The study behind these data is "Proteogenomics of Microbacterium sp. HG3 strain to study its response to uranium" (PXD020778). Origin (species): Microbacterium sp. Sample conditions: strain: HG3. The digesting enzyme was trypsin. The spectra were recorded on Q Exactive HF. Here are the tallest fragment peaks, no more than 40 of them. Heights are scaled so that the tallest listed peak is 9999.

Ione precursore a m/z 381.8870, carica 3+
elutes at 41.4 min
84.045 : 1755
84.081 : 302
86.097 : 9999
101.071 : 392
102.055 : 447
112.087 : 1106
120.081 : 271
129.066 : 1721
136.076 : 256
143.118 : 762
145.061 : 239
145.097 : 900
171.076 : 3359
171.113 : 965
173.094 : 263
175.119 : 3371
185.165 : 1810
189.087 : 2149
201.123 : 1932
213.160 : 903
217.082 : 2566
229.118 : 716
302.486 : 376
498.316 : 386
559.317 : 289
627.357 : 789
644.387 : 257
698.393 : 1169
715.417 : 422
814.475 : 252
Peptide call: TDIVAEALRR, confident, 99%
Mods: none | Error: -1.4 ppm | Intensity explained: 79% | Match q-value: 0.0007 | Residues whose order the peaks leave open: T1-D2, E6-R9
Identified fragments: 175.119 (y1) | 644.387 (y5) | 715.417 (y6) | 814.475 (y7) | 217.082 (b2) | 498.316 (y4-NH3) | 627.357 (y5-NH3) | 698.393 (y6-NH3) | 189.087 (a2) | 143.118 (int. VA-CO) | 171.113 (int. VA) | 185.165 (int. IV-CO) | 201.123 (int. DI-CO) | 213.160 (int. IV) | 229.118 (int. DI) | 84.045 (immonium E-H2O) | 86.097 (immonium L/I) | 102.055 (immonium E) | 112.087 (immonium R-NH3)